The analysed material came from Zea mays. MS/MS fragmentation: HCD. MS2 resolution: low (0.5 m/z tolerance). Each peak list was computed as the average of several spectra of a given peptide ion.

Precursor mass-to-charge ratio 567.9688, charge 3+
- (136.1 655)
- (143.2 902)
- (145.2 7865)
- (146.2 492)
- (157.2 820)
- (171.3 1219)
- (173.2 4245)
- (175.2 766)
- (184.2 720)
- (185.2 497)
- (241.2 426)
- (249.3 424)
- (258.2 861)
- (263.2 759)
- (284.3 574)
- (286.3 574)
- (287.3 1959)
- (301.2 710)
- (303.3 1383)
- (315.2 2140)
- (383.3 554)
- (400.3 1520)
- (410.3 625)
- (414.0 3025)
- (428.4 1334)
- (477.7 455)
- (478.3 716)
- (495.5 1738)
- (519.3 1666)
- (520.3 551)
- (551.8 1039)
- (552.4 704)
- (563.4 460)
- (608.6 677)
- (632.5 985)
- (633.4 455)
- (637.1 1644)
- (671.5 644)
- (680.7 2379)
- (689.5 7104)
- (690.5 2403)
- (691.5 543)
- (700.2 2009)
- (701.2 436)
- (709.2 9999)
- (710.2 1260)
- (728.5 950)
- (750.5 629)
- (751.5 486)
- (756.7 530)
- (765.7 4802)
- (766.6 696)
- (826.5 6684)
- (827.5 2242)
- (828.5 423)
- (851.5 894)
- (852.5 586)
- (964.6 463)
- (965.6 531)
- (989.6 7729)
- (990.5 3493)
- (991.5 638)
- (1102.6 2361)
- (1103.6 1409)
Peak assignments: 175.2 y1 +R, 303.3 y3 +GA, 519.3 y5 +SE, 632.5 y6 +I, 689.5 y7 +G, 826.5 y8 +H, 414.0 y8++, 989.6 y9 +Y, 495.5 y9++, 1102.6 y10 +I, 551.8 y10++, 608.6 y11++ +L, 637.1 y12++ +G, 680.7 y13++ +S, 709.2 y14++ +G, 765.7 y15++ +I, 173.2 b2 +TA, 157.2 y1-H2O, 145.2 a2, 258.2 a3, 315.2 a4, 700.2 y14-H2O++ or b14++, 136.1 imm Y, 520.3 y5 M+1, 633.4 y6 M+1, 690.5 y7 M+1, 827.5 y8 M+1, 990.5 y9 M+1, 1103.6 y10 M+1
Candidates, best first:
1. TAIGSGLIYHGISEGAR: 0.99
Modified residues: none
Elemental formula: C74H120N22O24
Calculated monoisotopic mass: 1700.8846 Da
Backbone bonds with an ion: 13 of 16
Order not shown by the fragments: T1-A2, S13-E14, G15-A16